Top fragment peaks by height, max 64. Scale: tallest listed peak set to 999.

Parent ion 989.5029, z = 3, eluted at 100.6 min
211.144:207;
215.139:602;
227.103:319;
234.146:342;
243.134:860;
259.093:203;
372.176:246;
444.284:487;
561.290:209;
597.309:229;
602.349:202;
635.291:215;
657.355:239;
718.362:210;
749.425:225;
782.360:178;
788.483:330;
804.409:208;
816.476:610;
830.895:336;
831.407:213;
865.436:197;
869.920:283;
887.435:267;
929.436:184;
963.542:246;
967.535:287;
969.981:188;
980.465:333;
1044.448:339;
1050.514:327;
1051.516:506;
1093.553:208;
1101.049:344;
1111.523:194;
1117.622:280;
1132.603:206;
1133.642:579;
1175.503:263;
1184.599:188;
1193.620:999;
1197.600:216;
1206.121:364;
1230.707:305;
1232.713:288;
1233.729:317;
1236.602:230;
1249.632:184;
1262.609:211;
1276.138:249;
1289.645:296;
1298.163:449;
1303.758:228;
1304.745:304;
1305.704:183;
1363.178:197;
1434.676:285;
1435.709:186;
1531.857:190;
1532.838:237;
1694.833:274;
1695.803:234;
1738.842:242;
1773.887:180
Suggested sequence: IEEPSPIVYSLPAPELPEAFFGTPISK, carrying a potassium ion in place of a proton (+37.956 Da) at an undetermined site
Probability: 90%
Explained peaks: internal-PI = 211.144, a2 = 215.139, internal-EP = 227.103, y2 = 234.146, b2 = 243.134, internal-EE = 259.093, b3 = 372.176, y4 = 444.284, y11++ = 597.309, y6 = 602.349, y7 = 749.425, y16++ = 869.920, y9 = 967.535, y18++ = 969.981, y19++ = 1051.516, y20++ = 1101.049, y11 = 1193.620, y22-NH3++ = 1197.600, y22++ = 1206.121, y23++ = 1249.632, y24-NH3++ = 1289.645, y24++ = 1298.163, y16 = 1738.842, b16 = 1773.887

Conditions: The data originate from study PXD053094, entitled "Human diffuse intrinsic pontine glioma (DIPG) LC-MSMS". Source species: Homo sapiens. Sample conditions: material: anti-Flag immunoprecipitate from whole-cell lysate; extract: Flag affinity pull-down, SDS-PAGE gel bands. The peptides come from proteins digested with trypsin. MS2 spectra: HCD, acquired on Q Exactive HF.